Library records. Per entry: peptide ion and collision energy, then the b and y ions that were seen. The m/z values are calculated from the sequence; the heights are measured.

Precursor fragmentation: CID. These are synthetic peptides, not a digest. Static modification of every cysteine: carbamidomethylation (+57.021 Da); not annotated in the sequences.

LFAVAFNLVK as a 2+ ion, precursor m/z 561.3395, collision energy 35
246.181 4 y2
261.160 33 b2
332.197 22 b3
346.211 1 y6++
359.265 3 y3
431.263 27 y8++
431.265 27 b4
473.308 8 y4
502.302 17 b5
504.797 3 y9++
620.377 29 y5
649.371 6 b6
691.414 61 y6
763.414 2 b7
790.482 31 y7
861.519 100 y8
876.498 7 b8
975.566 18 b9
1008.588 3 y9

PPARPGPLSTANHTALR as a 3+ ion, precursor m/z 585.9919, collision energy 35
175.119 1 y1
195.113 1 b2
260.156 1 b5++
266.150 1 b3
288.203 2 y2
299.177 3 y5++
337.193 1 b7++
356.198 3 y6++
359.240 3 y3
391.717 2 y7++
393.735 7 b8++
422.251 6 b4
437.251 5 b9++
442.241 5 y8++
460.288 16 y4
487.775 5 b10++
519.304 2 b5
523.293 6 b11++
542.299 4 y10++
576.325 34 b6
580.315 51 b12++
597.347 9 y5
619.336 3 y12++
648.844 7 b13++
667.862 1 y13++
673.378 1 b7
699.368 4 b14++
711.390 12 y6
734.886 4 b15++
745.913 1 y14++
781.432 9 y15++
782.427 9 y7
786.462 6 b8
791.428 7 b16++
829.958 100 y16++
873.494 3 b9
883.474 2 y8
970.506 3 y9
974.542 1 b10
1045.579 1 b11
1083.591 1 y10
1159.622 2 b12

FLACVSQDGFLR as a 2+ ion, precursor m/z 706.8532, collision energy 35
261.160 14 b2
288.203 7 y2
332.197 10 b3
435.271 5 y3
461.243 15 y8++
492.228 26 b4
492.293 26 y4
541.258 8 y9++
576.777 35 y10++
591.296 27 b5
607.320 21 y5
633.319 2 y11++
678.328 6 b6
735.378 19 y6
806.387 7 b7
822.410 100 y7
921.413 47 b8
921.479 47 y8
978.435 3 b9
1081.510 30 y9
1125.503 6 b10
1152.547 37 y10
1238.587 7 b11
1265.631 1 y11

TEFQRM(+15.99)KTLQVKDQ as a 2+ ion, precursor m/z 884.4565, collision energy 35
262.103 1 y2
378.166 1 b3
390.198 9 y3
416.232 1 y7++
469.232 1 b7++
480.280 1 y8++
489.267 8 y4
506.225 1 b4
576.298 1 b9++
617.325 5 y5
631.848 3 y10++
640.327 5 b10++
662.326 4 b5
689.861 10 b11++
695.877 1 y11++
730.409 6 y6
753.909 39 b12++
769.411 15 y12++
809.361 4 b6
811.422 100 b13++
831.457 8 y7
833.933 1 y13++
937.456 7 b7
959.552 2 y8
1038.504 3 b8
1106.587 1 y9
1151.588 9 b9
1262.688 1 y10
1279.646 9 b10
1378.715 9 b11
1390.747 1 y11
1506.810 1 b12
1537.816 1 y12
1621.837 1 b13

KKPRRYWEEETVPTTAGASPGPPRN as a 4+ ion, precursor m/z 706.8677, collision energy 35
222.822 1 b5+++
242.137 2 y4++
257.197 1 b2
270.648 1 y5++
277.177 1 b6+++
289.162 1 y2
319.174 20 y6++
339.203 1 b7+++
354.250 1 b3
362.690 5 y7++
382.217 1 b8+++
386.215 2 y3
398.209 1 y8++
415.261 1 b6++
425.232 1 b9+++
462.238 1 y10++
468.246 1 b10+++
483.267 10 y4
501.928 1 b11+++
508.301 1 b7++
510.351 1 b4
512.762 1 y11++
534.951 1 b12+++
540.289 14 y5
563.286 1 y12++
567.302 1 b13+++
634.667 4 b15+++
637.342 60 y6
637.344 60 b9++
658.346 24 b16+++
661.347 1 y14++
666.452 5 b5
677.353 22 b17+++
701.865 1 b10++
724.374 50 y7
730.043 100 b19+++
752.389 1 b11++
762.394 9 b20+++
772.373 1 y21+++
776.392 1 y16++
781.401 19 b21+++
795.411 3 y8
801.923 17 b12++
813.752 2 b22+++
824.407 1 y22+++
829.516 1 b6
846.103 1 b23+++
850.449 3 b13++
852.432 8 y9
856.758 1 y23+++
899.456 2 y24+++
900.973 5 b14++
905.434 2 y18++
923.469 3 y10
951.497 5 b15++
987.016 13 b16++
998.474 1 y19++
1015.526 8 b17++
1015.595 8 b7
1024.517 1 y11
1051.045 12 b18++
1080.006 1 y20++
1094.561 17 b19++
1125.565 1 y12
1144.637 1 b8
1171.598 2 b21++
1222.617 1 y13
1268.651 1 b23++
1273.680 1 b9
1284.633 1 y23++
1402.723 1 b10

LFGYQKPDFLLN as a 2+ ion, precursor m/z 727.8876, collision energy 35
246.145 10 y2
261.160 8 b2
318.181 6 b3
359.229 4 y3
369.203 1 b6++
481.245 8 b4
487.769 2 y8++
506.297 4 y4
548.777 2 b9++
569.301 1 y9++
597.811 10 y10++
605.319 50 b10++
609.303 39 b5
621.324 1 y5
661.861 100 b11++
671.346 10 y11++
718.377 39 y6
737.398 25 b6
834.451 1 b7
846.472 34 y7
949.478 13 b8
974.531 20 y8
1096.546 23 b9
1137.594 5 y9
1194.615 41 y10
1209.630 77 b10
1322.714 23 b11
1341.684 1 y11

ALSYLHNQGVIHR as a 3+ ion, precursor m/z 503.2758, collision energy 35
175.119 1 y1
185.128 6 b2
213.135 1 y3++
262.669 1 y4++
272.160 1 b3
291.180 1 y5++
312.178 1 y2
343.187 1 b6++
355.209 1 y6++
400.208 1 b7++
412.230 2 y7++
425.262 6 y3
464.238 1 b8++
480.760 4 y8++
492.749 2 b9++
524.330 1 y4
537.302 5 y9++
542.283 2 b10++
548.308 1 b5
581.352 2 y5
598.825 1 b11++
618.833 10 y10++
662.349 100 y11++
667.354 1 b12++
685.367 1 b6
709.410 1 y6
718.891 1 y12++
799.410 1 b7
823.453 1 y7
927.468 1 b8
960.512 1 y8
984.490 1 b9
1073.596 1 y9
1083.558 1 b10
1196.642 1 b11

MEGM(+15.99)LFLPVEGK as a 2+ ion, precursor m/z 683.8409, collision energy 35
204.134 3 y2
261.090 9 b2
318.112 8 b3
333.177 6 y3
395.229 1 y7++
432.245 2 y4
451.771 1 y8++
465.147 11 b4
525.289 2 y9++
529.298 100 y5
553.799 8 y10++
578.231 17 b5
618.321 3 y11++
642.382 56 y6
725.300 20 b6
789.451 57 y7
838.384 51 b7
902.535 30 y8
935.437 1 b8
1034.505 12 b9
1049.570 4 y9
1106.591 33 y10
1163.547 14 b10
1220.569 2 b11
1235.634 3 y11

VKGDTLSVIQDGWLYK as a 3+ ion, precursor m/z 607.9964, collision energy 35
228.171 4 b2
251.137 1 b5++
285.192 1 b3
305.173 1 y4++
310.176 24 y2
351.195 2 b7++
400.729 12 b8++
423.260 22 y3
455.227 23 y7++
457.271 45 b9++
501.267 3 b5
511.769 72 y8++
521.301 43 b10++
561.303 5 y9++
578.814 63 b11++
609.340 1 y4
614.351 7 b6
661.361 2 y11++
666.361 30 y5
700.364 16 b13++
701.383 19 b7
711.885 1 y12++
756.906 33 b14++
769.398 3 y13++
781.388 76 y6
797.909 2 y14++
800.451 77 b8
838.438 47 b15++
861.957 2 y15++
909.446 100 y7
913.535 21 b9
1022.531 19 y8
1041.594 1 b10
1121.599 2 y9
1156.621 1 b11
1208.631 2 y10

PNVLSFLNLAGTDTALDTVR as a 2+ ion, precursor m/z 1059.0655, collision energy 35
311.171 6 b3
375.235 10 y3
424.255 8 b4
490.262 13 y4
511.287 4 b5
560.286 1 y11++
603.346 11 y5
658.356 7 b6
673.849 1 y13++
674.383 11 y6
730.391 1 y14++
771.440 11 b7
775.431 26 y7
847.441 6 y16++
885.483 12 b8
890.458 23 y8
903.983 2 y17++
953.518 3 y18++
991.505 21 y9
998.567 29 b9
1010.539 1 y19++
1048.527 89 y10
1069.604 11 b10
1119.564 100 y11
1126.625 6 b11
1227.673 5 b12
1232.648 36 y12
1342.700 8 b13
1346.691 57 y13
1443.748 3 b14
1459.775 26 y14
1514.785 3 b15
1606.844 13 y15
1627.869 5 b16
1693.875 19 y16
1742.896 5 b17
1806.960 5 y17
1843.944 1 b18
1906.028 1 y18
1943.012 2 b19

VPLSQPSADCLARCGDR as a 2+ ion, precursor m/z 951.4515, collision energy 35
310.213 7 b3
347.167 2 y3
397.245 5 b4
504.229 17 y8++
507.198 27 y4
525.303 31 b5
561.743 6 y9++
597.261 3 y10++
622.356 3 b6
640.777 8 y11++
663.299 4 y5
689.304 25 y12++
698.356 5 b13++
709.388 5 b7
734.336 7 y6
753.333 3 y13++
778.371 6 b14++
780.425 10 b8
796.849 46 y14++
847.420 11 y7
853.391 55 y15++
864.396 24 b16++
895.452 89 b9
901.917 30 y16++
1007.451 66 y8
1055.483 4 b10
1122.478 2 y9
1168.567 2 b11
1193.515 1 y10
1239.604 5 b12
1280.547 3 y11
1377.600 11 y12
1395.705 14 b13
1505.658 3 y13
1592.690 1 y14
1612.757 1 b15
1727.784 100 b16

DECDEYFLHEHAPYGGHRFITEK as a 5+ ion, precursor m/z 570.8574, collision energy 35
189.105 1 y3++
245.077 3 b2
265.157 1 y6+++
276.155 1 y2
310.843 1 y7+++
329.851 1 y8+++
377.203 1 y3
397.232 1 y6++
405.107 2 b3
435.563 7 y11+++
459.242 2 y12+++
465.761 1 y7++
490.287 1 y4
492.523 1 b11+++
494.272 1 y8++
504.928 1 y13+++
520.134 1 b4
522.783 4 y9++
547.943 2 y14+++
593.629 2 y15+++
604.315 1 y10++
605.229 1 b9++
631.324 1 y16+++
637.356 1 y5
640.921 1 b16+++
649.177 2 b5
652.841 100 y11++
680.346 6 y17+++
688.359 3 y12++
738.280 3 b11++
738.641 3 b18+++
756.889 1 y13++
773.799 3 b12++
777.715 3 y19+++
787.664 1 b19+++
793.457 1 y6
812.240 1 b6
816.057 1 y20+++
821.410 1 y14++
822.325 1 b13++
869.401 1 y21+++
889.940 1 y15++
903.857 1 b14++
912.415 1 y22+++
930.516 1 y7
932.368 1 b15++
946.482 1 y16++
959.309 1 b7
960.878 1 b16++
987.537 1 y8
1044.558 1 y9
1072.393 1 b8
1209.452 1 b9
1338.494 1 b10

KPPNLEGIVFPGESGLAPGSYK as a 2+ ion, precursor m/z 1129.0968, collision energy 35
323.208 1 b3
397.208 3 y3
437.251 2 b4
454.230 5 y4
533.264 14 y11++
550.335 3 b5
551.282 96 y5
622.320 20 y6
625.351 2 b12++
655.325 1 y13++
679.377 10 b6
689.872 1 b13++
733.388 1 b14++
735.404 3 y7
736.399 4 b7
761.401 1 y15++
761.899 1 b15++
789.912 1 y16++
792.425 7 y8
818.441 2 b16++
849.483 15 b8
853.959 3 b17++
854.433 3 y17++
879.457 20 y9
902.486 1 b18++
910.975 1 y18++
948.551 33 b9
974.512 1 b20++
1008.500 4 y10
1016.523 15 y20++
1056.044 9 b21++
1065.049 100 y21++
1065.521 100 y11
1095.620 61 b10
1162.574 83 y12
1192.672 2 b11
1249.694 2 b12
1309.642 50 y13
1378.737 14 b13
1408.711 26 y14
1465.769 4 b14
1521.795 4 y15
1522.790 6 b15
1578.816 26 y16
1635.874 17 b16
1706.911 76 b17
1707.859 82 y17
1803.964 1 b18
1820.943 2 y18
1860.985 1 b19
1934.986 6 y19
1948.017 2 b20